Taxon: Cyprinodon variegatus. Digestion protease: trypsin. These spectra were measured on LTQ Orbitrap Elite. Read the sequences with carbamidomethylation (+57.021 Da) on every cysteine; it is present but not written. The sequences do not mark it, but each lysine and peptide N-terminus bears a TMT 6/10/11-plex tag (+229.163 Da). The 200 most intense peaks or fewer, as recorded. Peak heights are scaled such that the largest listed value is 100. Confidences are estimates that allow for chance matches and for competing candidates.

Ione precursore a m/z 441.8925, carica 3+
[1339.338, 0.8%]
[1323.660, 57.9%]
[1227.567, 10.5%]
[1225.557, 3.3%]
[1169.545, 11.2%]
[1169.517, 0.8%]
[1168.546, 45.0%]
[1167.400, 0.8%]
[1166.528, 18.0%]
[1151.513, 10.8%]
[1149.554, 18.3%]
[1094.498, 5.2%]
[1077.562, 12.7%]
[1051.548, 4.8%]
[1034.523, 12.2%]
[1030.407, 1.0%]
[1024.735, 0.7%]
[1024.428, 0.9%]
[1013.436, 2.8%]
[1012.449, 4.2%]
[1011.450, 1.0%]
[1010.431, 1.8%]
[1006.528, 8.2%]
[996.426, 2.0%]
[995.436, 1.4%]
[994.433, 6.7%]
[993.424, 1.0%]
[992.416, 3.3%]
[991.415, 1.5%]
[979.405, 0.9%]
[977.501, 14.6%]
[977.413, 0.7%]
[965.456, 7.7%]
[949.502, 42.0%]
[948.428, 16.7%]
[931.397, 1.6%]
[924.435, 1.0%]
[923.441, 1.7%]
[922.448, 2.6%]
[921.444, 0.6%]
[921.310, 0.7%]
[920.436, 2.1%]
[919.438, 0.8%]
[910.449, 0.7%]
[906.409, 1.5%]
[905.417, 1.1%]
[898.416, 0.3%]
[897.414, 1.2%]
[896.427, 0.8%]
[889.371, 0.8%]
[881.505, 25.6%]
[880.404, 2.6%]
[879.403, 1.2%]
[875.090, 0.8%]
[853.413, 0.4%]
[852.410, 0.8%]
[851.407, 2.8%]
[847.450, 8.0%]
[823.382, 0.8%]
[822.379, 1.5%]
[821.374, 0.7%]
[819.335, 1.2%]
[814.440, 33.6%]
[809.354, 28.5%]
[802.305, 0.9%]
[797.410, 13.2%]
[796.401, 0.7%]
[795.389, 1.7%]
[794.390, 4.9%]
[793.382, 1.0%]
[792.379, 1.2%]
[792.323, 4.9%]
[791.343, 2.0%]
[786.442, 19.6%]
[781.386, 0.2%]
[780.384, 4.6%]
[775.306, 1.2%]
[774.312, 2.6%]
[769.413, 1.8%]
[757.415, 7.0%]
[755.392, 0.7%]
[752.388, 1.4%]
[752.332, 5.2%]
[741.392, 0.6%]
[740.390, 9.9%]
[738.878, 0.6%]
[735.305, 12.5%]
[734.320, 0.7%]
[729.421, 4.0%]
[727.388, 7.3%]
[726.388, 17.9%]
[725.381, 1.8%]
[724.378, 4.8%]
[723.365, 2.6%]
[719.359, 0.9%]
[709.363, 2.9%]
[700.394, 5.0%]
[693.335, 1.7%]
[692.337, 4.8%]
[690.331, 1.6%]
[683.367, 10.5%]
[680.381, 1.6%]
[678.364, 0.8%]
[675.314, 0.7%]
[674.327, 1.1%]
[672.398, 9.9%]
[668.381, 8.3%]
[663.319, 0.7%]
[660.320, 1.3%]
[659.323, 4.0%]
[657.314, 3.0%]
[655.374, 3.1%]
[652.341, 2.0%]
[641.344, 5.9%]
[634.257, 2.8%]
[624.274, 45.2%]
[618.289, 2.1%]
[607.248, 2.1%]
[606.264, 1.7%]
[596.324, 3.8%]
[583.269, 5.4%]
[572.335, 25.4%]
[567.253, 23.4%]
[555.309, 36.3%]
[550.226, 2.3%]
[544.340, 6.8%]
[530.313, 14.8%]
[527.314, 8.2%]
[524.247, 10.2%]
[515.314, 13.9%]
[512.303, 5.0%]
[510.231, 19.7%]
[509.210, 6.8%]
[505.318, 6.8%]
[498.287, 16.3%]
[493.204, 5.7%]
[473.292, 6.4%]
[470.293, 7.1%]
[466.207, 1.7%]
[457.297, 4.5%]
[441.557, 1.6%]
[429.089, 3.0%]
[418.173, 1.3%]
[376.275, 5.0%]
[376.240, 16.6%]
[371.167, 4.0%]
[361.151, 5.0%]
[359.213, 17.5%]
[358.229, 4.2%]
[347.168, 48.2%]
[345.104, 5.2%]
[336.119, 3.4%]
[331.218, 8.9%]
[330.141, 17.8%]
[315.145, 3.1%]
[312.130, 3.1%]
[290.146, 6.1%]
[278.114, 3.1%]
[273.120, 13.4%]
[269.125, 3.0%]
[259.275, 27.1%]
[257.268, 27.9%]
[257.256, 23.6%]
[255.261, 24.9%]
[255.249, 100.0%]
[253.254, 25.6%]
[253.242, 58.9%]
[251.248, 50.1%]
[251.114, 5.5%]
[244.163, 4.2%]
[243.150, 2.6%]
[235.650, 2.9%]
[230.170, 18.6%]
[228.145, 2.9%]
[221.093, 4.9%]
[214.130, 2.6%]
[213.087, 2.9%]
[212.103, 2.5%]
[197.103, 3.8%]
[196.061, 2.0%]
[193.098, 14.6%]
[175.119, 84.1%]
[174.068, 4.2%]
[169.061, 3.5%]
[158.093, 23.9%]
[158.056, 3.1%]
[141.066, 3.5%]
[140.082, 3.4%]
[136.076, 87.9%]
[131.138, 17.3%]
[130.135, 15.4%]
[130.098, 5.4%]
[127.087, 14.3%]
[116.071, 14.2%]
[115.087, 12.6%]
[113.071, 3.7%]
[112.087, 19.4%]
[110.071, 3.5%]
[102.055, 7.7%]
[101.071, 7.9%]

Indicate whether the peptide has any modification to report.
None to report.

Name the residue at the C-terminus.
R (arginine).

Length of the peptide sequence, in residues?
It has 10 residues.

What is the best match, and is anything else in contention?
ERGQGGYGDR (99%)

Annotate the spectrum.
175.119 y_1, 290.146 y_2, 347.168 y_3, 510.231 y_4, 567.253 y_5, 624.274 y_6, 752.332 y_7, 809.354 y_8, 965.456 y_9, 359.213 b_1, 515.314 b_2, 572.335 b_3, 700.394 b_4, 757.415 b_5, 814.440 b_6, 977.501 b_7, 1034.523 b_8, 1149.554 b_9, 158.093 y_1-NH3, 273.120 y_2-NH3, 330.141 y_3-NH3, 493.204 y_4-NH3, 550.226 y_5-NH3, 606.264 y_6-H2O, 607.248 y_6-NH3, 734.320 y_7-H2O, 735.305 y_7-NH3, 791.343 y_8-H2O, 792.323 y_8-NH3, 948.428 y_9-NH3, 498.287 b_2-NH3, 555.309 b_3-NH3, 683.367 b_4-NH3, 740.390 b_5-NH3, 797.410 b_6-NH3, 331.218 a_1, 544.340 a_3, 672.398 a_4, 729.421 a_5, 786.442 a_6, 949.502 a_7, 1006.528 a_8, 1323.660 precursor, 193.098 internal-GY-CO, 214.130 internal-RG, 221.093 internal-GY, 278.114 internal-GGY, 336.119 internal-YGD, 101.071 imm Q, 102.055 imm E, 112.087 imm R-NH3, 136.076 imm Y, 230.170 intact tag, 130.135 reporter ion, 131.138 reporter ion, 741.392 b_5-NH3 isotope